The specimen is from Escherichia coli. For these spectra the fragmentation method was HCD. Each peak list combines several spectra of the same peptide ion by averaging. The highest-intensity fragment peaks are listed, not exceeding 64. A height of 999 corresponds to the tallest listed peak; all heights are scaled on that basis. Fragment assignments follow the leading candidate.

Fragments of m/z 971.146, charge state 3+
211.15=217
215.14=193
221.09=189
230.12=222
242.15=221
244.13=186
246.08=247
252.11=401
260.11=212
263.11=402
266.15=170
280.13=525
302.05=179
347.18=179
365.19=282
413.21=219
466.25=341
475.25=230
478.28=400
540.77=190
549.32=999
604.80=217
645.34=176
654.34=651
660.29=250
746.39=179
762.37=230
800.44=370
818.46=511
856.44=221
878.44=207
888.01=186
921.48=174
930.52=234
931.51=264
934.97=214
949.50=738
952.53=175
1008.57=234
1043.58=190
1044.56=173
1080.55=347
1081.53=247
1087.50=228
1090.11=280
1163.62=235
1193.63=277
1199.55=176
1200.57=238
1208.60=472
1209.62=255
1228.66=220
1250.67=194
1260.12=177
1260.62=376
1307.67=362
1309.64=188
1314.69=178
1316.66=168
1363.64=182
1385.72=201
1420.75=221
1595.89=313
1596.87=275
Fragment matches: 549.32 -> b5; 949.50 -> b9; 654.34 -> b12++; 280.13 -> y2; 818.46 -> b8; 1208.60 -> b11; 263.11 -> y2-NH3; 252.11 -> b2; 478.28 -> b4; 1260.62 -> b22++ 13C; 800.44 -> b8-H2O; 1307.67 -> b12; 1080.55 -> b10; 466.25 -> b9-H2O++; 365.19 -> b3; 1209.62 -> b11 13C; 660.29 -> int. PATMMQ; 1081.53 -> b10 13C; 1200.57 -> y10; 475.25 -> b9++; 1087.50 -> y9; 1420.75 -> b13; 242.15 -> int. LQ; 856.44 -> b15++; 604.80 -> b11++; 260.11 -> int. MQ; 540.77 -> b10++; 1363.64 -> y11; 347.18 -> b3-H2O; 1260.12 -> b22++; 645.34 -> b12-H2O++; 266.15 -> b5-H2O++; 1316.66 -> b23++
Best candidate: HNLIAPATMMQVLQYIAQHDNELNF, confident
PTMs: none
Monoisotopic mass: 2910.4157 Da
Bonds covered: 15 of 24
From protein: D-alanyl-D-alanine carboxypeptidase DacB (dacB, P24228)
Protein's organism: Escherichia coli